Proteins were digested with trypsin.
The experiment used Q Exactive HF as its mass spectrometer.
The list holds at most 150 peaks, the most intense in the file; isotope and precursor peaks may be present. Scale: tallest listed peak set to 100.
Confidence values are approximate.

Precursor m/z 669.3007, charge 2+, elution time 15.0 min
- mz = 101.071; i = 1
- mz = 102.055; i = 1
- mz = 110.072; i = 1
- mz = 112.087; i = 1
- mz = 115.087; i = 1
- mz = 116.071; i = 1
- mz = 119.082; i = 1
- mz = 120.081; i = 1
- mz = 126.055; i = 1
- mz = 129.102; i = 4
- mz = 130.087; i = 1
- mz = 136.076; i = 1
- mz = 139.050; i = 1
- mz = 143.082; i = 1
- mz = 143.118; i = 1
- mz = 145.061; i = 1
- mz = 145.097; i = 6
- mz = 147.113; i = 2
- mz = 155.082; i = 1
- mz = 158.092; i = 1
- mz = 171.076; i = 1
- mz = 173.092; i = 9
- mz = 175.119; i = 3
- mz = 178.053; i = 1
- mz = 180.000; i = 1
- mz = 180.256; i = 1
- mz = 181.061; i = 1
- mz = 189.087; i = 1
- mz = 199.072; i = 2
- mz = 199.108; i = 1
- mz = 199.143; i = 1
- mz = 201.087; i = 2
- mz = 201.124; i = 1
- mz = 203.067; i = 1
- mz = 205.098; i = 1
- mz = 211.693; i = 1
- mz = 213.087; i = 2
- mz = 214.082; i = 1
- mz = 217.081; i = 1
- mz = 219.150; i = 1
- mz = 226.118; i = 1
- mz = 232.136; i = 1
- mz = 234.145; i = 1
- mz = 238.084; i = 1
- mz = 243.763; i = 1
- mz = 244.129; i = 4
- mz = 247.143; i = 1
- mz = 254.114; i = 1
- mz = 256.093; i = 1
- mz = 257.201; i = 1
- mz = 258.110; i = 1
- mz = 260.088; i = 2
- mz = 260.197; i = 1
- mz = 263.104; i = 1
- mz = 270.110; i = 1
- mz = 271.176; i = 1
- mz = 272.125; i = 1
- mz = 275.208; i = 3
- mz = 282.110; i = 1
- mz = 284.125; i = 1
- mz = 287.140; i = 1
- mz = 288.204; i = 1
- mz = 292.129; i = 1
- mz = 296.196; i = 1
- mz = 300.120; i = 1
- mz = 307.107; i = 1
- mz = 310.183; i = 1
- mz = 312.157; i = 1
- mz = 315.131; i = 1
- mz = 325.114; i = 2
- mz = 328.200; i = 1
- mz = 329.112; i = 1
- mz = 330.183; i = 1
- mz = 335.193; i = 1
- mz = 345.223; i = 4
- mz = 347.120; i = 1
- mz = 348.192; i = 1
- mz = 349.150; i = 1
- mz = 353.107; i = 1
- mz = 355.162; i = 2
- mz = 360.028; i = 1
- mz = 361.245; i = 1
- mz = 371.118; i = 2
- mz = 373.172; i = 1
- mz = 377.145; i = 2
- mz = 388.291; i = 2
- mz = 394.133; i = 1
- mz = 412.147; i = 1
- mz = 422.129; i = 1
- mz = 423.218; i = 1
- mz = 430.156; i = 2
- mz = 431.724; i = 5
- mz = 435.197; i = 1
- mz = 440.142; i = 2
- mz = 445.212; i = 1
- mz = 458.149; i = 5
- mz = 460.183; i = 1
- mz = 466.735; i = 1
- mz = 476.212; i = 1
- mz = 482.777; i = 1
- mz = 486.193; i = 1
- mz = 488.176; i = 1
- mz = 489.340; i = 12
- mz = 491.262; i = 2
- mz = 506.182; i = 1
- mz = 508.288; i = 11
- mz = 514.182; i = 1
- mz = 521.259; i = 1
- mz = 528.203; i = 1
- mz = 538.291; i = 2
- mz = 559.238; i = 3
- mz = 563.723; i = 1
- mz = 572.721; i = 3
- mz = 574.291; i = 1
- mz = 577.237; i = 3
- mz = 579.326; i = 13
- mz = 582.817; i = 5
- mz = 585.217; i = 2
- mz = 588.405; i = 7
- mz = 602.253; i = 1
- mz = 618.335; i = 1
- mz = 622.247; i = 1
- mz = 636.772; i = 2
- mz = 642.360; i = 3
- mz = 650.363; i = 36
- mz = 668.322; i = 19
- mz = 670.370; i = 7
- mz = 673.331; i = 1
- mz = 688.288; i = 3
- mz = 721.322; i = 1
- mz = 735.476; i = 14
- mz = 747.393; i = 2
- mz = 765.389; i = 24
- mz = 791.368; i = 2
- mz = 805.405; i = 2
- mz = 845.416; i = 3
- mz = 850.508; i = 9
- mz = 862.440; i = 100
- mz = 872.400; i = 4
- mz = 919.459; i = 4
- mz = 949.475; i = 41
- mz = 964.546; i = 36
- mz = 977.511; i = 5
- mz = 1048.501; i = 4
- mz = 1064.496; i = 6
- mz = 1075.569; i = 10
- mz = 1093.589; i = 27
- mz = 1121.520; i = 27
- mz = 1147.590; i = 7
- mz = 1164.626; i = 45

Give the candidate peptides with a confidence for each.
ESGDSPDAAYGLR 0.99

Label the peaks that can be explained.
102.055  a1
112.087  imm R-17
115.087  AA-28 internal
136.076  imm Y
143.082  AA internal
145.061  SG internal
158.092  y1-17
175.119  y1
189.087  a2
199.072  b2-18
203.067  DS internal
213.087  PD internal
217.081  b2
256.093  b3-18
258.110  DAA internal
260.088  SGD internal
271.176  y2-17
282.110  DSP-18 internal
284.125  PDA internal
288.204  y2
292.129  AYG internal
300.120  DSP internal
328.200  y3-17
345.223  y3
347.120  SGDS internal
355.162  PDAA internal
371.118  b4-18
431.724  y8^2
458.149  b5-18
491.262  y4-17
508.288  y4
579.326  y5
650.363  y6
765.389  y7
845.416  y8-17
862.440  y8
949.475  y9
1064.496  y10
1121.520  y11

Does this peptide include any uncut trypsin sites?
Missed cleavages: none.